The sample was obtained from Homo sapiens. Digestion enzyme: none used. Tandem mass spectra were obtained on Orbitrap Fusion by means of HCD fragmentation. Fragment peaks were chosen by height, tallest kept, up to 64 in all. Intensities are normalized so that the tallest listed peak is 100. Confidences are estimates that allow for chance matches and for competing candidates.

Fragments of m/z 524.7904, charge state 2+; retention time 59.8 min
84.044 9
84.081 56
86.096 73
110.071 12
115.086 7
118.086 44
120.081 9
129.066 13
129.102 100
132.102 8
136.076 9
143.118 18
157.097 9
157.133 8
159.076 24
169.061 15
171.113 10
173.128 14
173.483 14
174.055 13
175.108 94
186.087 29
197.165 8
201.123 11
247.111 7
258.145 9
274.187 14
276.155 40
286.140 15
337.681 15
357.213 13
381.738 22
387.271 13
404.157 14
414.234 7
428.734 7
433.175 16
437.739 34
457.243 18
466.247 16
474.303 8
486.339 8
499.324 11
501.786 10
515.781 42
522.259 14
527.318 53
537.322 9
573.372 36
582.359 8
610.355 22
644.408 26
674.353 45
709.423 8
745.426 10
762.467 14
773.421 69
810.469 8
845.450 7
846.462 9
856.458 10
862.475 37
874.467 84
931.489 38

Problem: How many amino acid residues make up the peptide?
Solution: Residue count: 10.

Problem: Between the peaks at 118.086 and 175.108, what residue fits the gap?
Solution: The spacing comes out at 57.022. That corresponds to glycine (G), residue mass 57.021.

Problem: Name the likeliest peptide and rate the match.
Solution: KLDGLM[Oxidation]VTGV
Conf.: 99%
Could also be: none

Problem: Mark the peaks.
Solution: imm(K-NH3) at 84.081, imm(L/I) at 86.096, y1 at 118.086, int GL-CO at 143.118, y2-H2O at 157.097, int TG at 159.076, int GL at 171.113, int VT-CO at 173.128, y2 at 175.108, int VT at 201.123, int M[Oxidation]V at 247.111, y3-H2O at 258.145, y3 at 276.155, int LDG at 286.140, b6(2+) at 337.681, b3 at 357.213, b4 at 414.234, b8-H2O(2+) at 428.734, int DGLM[Oxidation] at 433.175, b8(2+) at 437.739, b9-H2O(2+) at 457.243, b9(2+) at 466.247, a5 at 499.324, p-H2O(2+) at 515.781, y5 at 522.259, b5 at 527.318, b6-CH4SO at 610.355, b6 at 674.353, b7-CH4SO at 709.423, a7 at 745.426, b7 at 773.421, b8-CH4SO at 810.469, b8-H2O at 856.458, b8 at 874.467, b9 at 931.489

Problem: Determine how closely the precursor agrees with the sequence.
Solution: Calculated m/z 524.7890 implies an error of +2.7 ppm.

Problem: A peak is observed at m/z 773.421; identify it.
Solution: The peak at m/z 773.421 is the ion b7, which here means the first 7 residues (KLDGLMV), charge 1+.

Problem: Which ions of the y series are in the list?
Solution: y1, y2, y3 and y5.

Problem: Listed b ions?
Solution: b3, b4, b5, b6, b7, b8 and b9.